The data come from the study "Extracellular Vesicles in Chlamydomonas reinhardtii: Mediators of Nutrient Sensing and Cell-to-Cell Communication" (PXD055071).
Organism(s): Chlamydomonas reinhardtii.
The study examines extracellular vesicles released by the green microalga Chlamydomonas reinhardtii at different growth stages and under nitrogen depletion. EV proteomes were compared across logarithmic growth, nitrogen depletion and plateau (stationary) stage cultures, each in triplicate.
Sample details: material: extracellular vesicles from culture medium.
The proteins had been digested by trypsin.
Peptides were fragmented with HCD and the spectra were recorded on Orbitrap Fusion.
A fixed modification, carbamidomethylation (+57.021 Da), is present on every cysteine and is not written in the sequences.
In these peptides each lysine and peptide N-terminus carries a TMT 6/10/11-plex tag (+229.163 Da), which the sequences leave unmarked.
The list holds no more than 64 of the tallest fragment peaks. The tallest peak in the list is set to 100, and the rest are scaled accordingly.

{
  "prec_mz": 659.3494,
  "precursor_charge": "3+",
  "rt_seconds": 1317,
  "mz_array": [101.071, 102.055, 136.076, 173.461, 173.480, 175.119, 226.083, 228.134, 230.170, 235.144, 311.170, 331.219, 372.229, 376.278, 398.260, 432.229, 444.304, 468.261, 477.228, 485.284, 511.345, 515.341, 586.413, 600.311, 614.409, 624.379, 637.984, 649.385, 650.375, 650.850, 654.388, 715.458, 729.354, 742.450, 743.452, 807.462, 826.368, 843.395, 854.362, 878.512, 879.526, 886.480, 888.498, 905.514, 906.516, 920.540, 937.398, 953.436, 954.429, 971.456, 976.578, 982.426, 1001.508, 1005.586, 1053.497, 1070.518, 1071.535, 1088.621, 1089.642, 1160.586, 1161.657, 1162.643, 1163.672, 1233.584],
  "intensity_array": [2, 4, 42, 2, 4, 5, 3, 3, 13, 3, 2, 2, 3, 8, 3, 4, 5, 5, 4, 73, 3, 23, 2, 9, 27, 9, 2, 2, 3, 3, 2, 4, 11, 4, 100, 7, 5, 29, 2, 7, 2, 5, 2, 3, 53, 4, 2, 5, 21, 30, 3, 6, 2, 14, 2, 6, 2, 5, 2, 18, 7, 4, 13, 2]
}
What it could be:
- TLAVEYVQNEDPNVR	99%
Modifications: only the fixed ones
Chemical formula: C83[13C]4H139N22[15N]O29
Theoretical neutral mass: 1975.0214 Da
Protein match: RRM domain-containing protein (CHLRE_16g674250v5, A0A2K3CVI3)
Position in protein: 155-169
Observed mass: 1975.026 Da
Explained peaks: imm(Q) (101.071); imm(E) (102.055); imm(Y) (136.076); y1+ (175.119); internal-VQ (228.134); cleaved tag (230.170); internal-PNV (311.170); b1+ (331.219); b2+ (444.304); y4-NH3+ (468.261); y8-H2O++ (477.228); y4+ (485.284); b3+ (515.341); a4+ (586.413); y5+ (600.311); b4+ (614.409); a5+ (715.458); y6+ (729.354); b5+ (743.452); y7-NH3+ (826.368); y7+ (843.395); b6-H2O+ (888.498); b6+ (906.516); y8-NH3+ (954.429); y8+ (971.456); b7+ (1005.586); y9-NH3+ (1053.497); y9+ (1070.518); y10+ (1233.584)